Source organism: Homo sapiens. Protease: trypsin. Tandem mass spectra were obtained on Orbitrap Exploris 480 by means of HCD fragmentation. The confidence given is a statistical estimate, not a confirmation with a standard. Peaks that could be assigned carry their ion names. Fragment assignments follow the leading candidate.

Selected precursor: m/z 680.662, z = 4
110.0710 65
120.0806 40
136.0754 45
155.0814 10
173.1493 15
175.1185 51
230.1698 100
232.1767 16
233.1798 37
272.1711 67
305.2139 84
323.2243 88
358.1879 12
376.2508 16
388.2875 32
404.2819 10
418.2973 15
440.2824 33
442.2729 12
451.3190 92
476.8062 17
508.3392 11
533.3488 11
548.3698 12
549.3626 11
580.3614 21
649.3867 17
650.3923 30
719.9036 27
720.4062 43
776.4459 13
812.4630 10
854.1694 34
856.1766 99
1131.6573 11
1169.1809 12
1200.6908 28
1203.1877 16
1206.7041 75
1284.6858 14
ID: no confident match